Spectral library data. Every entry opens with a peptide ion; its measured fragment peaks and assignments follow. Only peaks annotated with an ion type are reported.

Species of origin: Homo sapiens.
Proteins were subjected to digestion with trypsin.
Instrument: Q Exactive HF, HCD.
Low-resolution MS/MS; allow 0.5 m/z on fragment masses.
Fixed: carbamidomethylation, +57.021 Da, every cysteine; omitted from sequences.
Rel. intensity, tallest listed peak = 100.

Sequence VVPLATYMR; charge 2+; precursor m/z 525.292
136.0 ... 51 (imm(Y))
171.1 ... 32 (a2)
175.2 ... 19 (y1)
199.2 ... 14 (b2)
289.2 ... 7 (y2-17)
296.3 ... 6 (b3)
426.3 ... 17 (y7(2+))
469.1 ... 5 (y3)
570.2 ... 21 (y4)
571.2 ... 6 (y4 M+1)
623.4 ... 5 (y5-18)
641.3 ... 100 (y5)
642.3 ... 9 (y5 M+1)
754.3 ... 54 (y6)
755.4 ... 9 (y6 M+1)
851.5 ... 65 (y7)
852.4 ... 7 (y7 M+1)
Match confidence: very high, 99%

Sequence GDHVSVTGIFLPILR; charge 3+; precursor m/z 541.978
120.3 ... 15 (imm(F))
175.2 ... 13 (y1)
249.8 ... 21 (y4(2+))
271.2 ... 6 (y2-17)
288.3 ... 7 (y2)
292.2 ... 3 (b3-18)
310.2 ... 14 (b3)
381.2 ... 4 (a4)
401.3 ... 8 (y3)
409.2 ... 12 (b4)
410.2 ... 2 (b4 M+1)
478.2 ... 6 (b5-18)
481.3 ... 9 (y4-17)
482.2 ... 1 (y4-17 M+1)
496.3 ... 8 (b5)
497.5 ... 2 (b5 M+1)
498.4 ... 100 (y4)
499.3 ... 14 (y4 M+1)
567.3 ... 4 (a6)
577.3 ... 9 (b6-18)
578.2 ... 1 (b6-18 M+1)
595.3 ... 6 (b6)
596.3 ... 1 (b6 M+1)
611.4 ... 22 (y5)
678.4 ... 3 (b7-18)
696.3 ... 4 (b7)
735.3 ... 15 (b8-18)
736.3 ... 3 (b8-18 M+1)
753.3 ... 26 (b8)
754.3 ... 5 (b8 M+1)
758.5 ... 38 (y6)
759.4 ... 8 (y6 M+1)
848.4 ... 4 (b9-18)
866.4 ... 19 (b9)
867.4 ... 4 (b9 M+1)
928.6 ... 3 (y8)
1013.4 ... 7 (b10)
1014.4 ... 2 (b10 M+1)
Match confidence: very high, 99%